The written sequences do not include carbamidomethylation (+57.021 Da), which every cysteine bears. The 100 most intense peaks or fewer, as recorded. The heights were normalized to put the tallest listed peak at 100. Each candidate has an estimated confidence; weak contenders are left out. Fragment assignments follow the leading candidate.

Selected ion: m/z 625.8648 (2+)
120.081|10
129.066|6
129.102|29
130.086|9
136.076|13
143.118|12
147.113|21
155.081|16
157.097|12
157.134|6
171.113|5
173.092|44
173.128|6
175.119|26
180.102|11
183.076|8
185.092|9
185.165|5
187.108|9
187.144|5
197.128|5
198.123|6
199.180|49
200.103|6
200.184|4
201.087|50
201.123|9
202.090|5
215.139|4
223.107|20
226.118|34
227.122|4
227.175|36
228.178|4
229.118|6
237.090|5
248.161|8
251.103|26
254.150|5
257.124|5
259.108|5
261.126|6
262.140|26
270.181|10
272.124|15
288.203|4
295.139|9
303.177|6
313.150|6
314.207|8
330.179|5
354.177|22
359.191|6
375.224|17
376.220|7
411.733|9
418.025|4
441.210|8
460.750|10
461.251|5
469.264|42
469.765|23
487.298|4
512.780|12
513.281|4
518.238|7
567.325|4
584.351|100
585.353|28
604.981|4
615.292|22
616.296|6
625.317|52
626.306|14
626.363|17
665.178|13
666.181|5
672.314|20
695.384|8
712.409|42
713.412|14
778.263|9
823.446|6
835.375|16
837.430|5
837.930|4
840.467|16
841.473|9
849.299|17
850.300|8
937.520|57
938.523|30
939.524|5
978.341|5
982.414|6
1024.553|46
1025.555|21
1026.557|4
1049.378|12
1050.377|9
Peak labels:
* 175.119 = y1 +R
* 303.177 = y2 +Q
* 487.298 = y4 +AL
* 584.351 = y5 +P
* 712.409 = y6 +Q
* 840.467 = y7 +Q
* 937.520 = y8 +P
* 469.264 = y8^2+
* 1024.553 = y9 +S
* 512.780 = y9^2+
* 227.175 = b2 +LL
* 314.207 = b3 +S
* 567.325 = y5-NH3
* 695.384 = y6-NH3
* 823.446 = y7-NH3
* 460.750 = y8-NH3^2+
* 199.180 = a2
* 295.139 = internal SPQ-H2O
* 313.150 = internal SPQ
* 354.177 = internal PQQ
* 441.210 = internal SPQQ
* 200.184 = a2 isotope
* 228.178 = b2 isotope
* 461.251 = y8-NH3^2+ isotope
* 469.765 = y8^2+ isotope
* 513.281 = y9^2+ isotope
* 585.353 = y5 isotope
* 713.412 = y6 isotope
* 841.473 = y7 isotope
* 938.523 = y8 isotope
* 939.524 = y8 2nd isotope
* 1025.555 = y9 isotope
* 1026.557 = y9 2nd isotope
Sequence: LLSPQQPALQR
Match confidence: secure, 99%
Error: +0.6 ppm
Cleavages seen: 8 of 10
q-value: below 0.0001
Source protein: Myocyte-specific enhancer factor 2D (MEF2D, Q14814)
Residues: 178-188
Organism: Homo sapiens
Observed mass: 1249.715 Da
Further peaks fit a co-eluting peptide: GVLM[+15.9949]YGPPGCGK (2+, m/z 626.30): y1 147.113, b2 157.097, b3 270.181, y5 518.238, y6 615.292, y7 672.314, y8 835.375, y9 982.414

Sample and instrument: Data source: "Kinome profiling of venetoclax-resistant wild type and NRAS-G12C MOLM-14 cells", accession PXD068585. Species sampled: Homo sapiens. The study asks how acute myeloid leukemia cells become resistant to venetoclax and gilteritinib, with RAS pathway stimulation as the suspected cause. Kinome profiling by multiplexed kinase inhibitor bead enrichment compared MOLM-14 cells with wild type or G12C-mutant NRAS, either treatment-naive or venetoclax resistant. Experimental condition: strain: MOLM-14; material: cells; genotype: NRAS G12C; extract: multiplexed kinase inhibitor bead enrichment. The protease used was trypsin. Measured on Q Exactive HF (HCD).